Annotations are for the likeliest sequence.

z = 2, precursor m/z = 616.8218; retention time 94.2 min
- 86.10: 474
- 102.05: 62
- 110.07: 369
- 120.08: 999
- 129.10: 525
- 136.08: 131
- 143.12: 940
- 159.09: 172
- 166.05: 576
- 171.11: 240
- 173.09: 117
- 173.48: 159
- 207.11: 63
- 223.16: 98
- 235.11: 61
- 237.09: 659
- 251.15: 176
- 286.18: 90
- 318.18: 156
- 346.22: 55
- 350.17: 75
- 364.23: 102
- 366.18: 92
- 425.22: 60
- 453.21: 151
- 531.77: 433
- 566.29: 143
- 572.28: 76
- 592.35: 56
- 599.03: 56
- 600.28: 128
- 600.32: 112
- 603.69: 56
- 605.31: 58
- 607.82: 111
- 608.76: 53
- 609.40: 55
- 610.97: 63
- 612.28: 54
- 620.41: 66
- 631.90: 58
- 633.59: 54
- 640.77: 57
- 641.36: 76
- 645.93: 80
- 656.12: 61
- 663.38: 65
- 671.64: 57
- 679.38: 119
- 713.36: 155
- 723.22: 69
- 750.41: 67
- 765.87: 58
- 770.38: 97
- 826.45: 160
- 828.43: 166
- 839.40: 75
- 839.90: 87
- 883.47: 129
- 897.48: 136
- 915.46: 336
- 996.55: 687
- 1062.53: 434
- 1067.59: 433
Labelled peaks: 166.05 is y1 +M[+15.9949] | 237.09 is y2 +A | 350.17 is y3 +L | 600.32 is y5 +HL | 828.43 is y7 +DI | 915.46 is y8 +S | 1062.53 is y9 +F | 531.77 is y9(2+) | 171.11 is b2 +GI | 318.18 is b3 +F | 770.38 is b7 | 883.47 is b8 +L | 996.55 is b9 +L | 1067.59 is b10 +A | 102.05 is y1-CH4SO | 173.09 is y2-CH4SO | 286.18 is y3-CH4SO | 143.12 is a2 | 607.82 is precursor-H2O(2+) | 207.11 is int(FS-CO) | 223.16 is int(IH-CO) | 235.11 is int(FS) | 251.15 is int(IH) | 364.23 is int(IHL) | 366.18 is int(DIH) | 453.21 is int(SDIH) | 86.10 is immonium L/I | 110.07 is immonium H | 120.08 is immonium F
Sequence: GIFSDIHLLAM[+15.9949] (near certain)
Molecular formula: C56H89N13O16S
Calculated monoisotopic mass: 1231.6271 Da
Explained intensity: 71%
Cleavages seen: 8 of 10
From protein: RAB7A-interacting MON1-CCZ1 complex subunit 1 (RIMOC1, A6NDU8)
Protein's organism: Homo sapiens
Neutral mass: 1231.629 Da
Order not fixed by the main ion series: G1-I2, D5-I6

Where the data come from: Sample organism: Homo sapiens. Recorded for this sample: run type: fraction series; strain: SK-N-MC expressing HLA-A*02:01; material: cells; health: Ewing sarcoma; treatment: interferon gamma; dose: 100 IU/mL; time: 24 h; extract: HLA class I peptides (bb7.2 immunoprecipitation); fraction: 10. Protease: none. Mass spectrometer Orbitrap Fusion, fragmentation HCD.